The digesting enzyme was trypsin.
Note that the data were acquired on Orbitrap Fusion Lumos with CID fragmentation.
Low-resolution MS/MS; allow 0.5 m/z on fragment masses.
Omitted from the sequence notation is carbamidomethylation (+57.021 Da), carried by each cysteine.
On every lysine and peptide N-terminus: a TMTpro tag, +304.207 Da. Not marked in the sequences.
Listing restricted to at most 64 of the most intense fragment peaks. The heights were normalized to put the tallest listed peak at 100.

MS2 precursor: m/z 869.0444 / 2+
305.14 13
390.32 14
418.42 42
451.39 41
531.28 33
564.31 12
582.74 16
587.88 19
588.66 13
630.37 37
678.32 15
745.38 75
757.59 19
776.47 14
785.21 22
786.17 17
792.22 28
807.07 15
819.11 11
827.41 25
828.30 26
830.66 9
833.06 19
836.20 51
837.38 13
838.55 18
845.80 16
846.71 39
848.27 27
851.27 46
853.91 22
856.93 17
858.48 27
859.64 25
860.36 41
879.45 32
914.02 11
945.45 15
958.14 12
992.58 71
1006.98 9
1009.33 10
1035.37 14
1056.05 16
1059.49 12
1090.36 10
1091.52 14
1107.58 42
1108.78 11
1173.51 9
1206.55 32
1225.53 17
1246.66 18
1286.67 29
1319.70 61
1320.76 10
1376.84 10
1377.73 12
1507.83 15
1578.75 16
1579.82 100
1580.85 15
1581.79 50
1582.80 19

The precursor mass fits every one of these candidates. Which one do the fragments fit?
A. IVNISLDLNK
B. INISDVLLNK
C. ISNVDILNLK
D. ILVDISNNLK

Best fit: D
The number of matched b and y ions is 6 for A, 6 for B, 9 for C and 18 for D.

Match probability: 99%
Annotated peaks: 390.32 [a1] | 418.42 [b1] | 451.39 [y1] | 531.28 [b2] | 564.31 [y2] | 630.37 [b3] | 678.32 [y3] | 745.38 [b4] | 858.48 [b5] | 860.36 [parent-H2O^2] | 879.45 [y5] | 945.45 [b6] | 992.58 [y6] | 1059.49 [b7] | 1107.58 [y7] | 1173.51 [b8] | 1206.55 [y8] | 1286.67 [b9] | 1319.70 [y9] | 1320.76 [y9 iso1]